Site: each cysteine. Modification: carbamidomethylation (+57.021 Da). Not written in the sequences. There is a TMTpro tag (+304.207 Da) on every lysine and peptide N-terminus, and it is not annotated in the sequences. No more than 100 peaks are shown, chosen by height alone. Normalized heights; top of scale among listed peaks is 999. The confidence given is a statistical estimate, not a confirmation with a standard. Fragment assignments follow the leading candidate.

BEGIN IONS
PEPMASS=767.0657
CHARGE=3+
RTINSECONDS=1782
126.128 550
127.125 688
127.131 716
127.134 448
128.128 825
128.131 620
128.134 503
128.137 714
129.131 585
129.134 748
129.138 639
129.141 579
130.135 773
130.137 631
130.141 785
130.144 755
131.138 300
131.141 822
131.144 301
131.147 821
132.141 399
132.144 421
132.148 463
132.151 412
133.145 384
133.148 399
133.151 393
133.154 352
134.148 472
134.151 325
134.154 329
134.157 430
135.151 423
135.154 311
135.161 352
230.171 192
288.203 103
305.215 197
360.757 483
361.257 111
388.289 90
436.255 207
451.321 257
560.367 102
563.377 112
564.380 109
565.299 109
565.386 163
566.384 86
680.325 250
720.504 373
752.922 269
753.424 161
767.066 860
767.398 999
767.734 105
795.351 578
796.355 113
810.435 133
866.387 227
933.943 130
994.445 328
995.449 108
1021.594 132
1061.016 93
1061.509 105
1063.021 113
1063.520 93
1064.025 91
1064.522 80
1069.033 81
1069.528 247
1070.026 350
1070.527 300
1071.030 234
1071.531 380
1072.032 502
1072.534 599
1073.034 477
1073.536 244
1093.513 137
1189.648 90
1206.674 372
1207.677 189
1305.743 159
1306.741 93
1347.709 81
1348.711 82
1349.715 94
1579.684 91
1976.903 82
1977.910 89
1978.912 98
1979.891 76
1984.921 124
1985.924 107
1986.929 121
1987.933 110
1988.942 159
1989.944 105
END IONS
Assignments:
- y1 +K, 451.321
- y3 +LR, 720.504
- y3++, 360.757
- y6 +GED, 1021.594
- y8 +GQ, 1206.674
- y9 +V, 1305.743
- y11++ +AQ, 752.922
- y12++ +D, 810.435
- b1 +M, 436.255
- b2 +E, 565.299
- b3 +D, 680.325
- b4 +D, 795.351
- b5 +A, 866.387
- b6 +Q, 994.445
- b7 +V, 1093.513
- b12, 1579.684
- y8-NH3, 1189.648
- p+++, 767.066
- intact tag, 305.215
- reporter, 126.128
- reporter, 127.125
- reporter, 127.131
- reporter, 127.134
- reporter, 128.128
- reporter, 128.131
- reporter, 128.134
- reporter, 128.137
- reporter, 129.131
- reporter, 129.134
- reporter, 129.138
- reporter, 129.141
- reporter, 130.135
- reporter, 130.137
- reporter, 130.141
- reporter, 130.144
- reporter, 131.138
- reporter, 131.141
- reporter, 131.144
- reporter, 131.147
- reporter, 132.141
- reporter, 132.144
- reporter, 132.148
- reporter, 132.151
- reporter, 133.145
- reporter, 133.148
- reporter, 133.151
- reporter, 133.154
- reporter, 134.148
- reporter, 134.151
- reporter, 134.154
- reporter, 134.157
- reporter, 135.151
- reporter, 135.154
- reporter, 135.161
- y3++ iso1, 361.257
- y11++ iso1, 753.424
- p+++ iso1, 767.398
- p+++ iso2, 767.734
- b4 iso1, 796.355
- b6 iso1, 995.449
- y8 iso1, 1207.677
- y9 iso1, 1306.741
Peptide candidates:
- MEDDAQVGQGEDLRK, 0.99
Elemental formula: C83[13C]14H161N23[15N]4O34S
Calculated monoisotopic mass: 2298.1771 Da
Backbone bonds with an ion: 10 of 14
Species: Homo sapiens
Order taken from the database: G8-Q9, G10-D12, L13-R14

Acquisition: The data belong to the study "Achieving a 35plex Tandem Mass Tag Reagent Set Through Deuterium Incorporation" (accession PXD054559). Origin (species): Homo sapiens. Proteolysis: trypsin. Method used for fragmentation: HCD.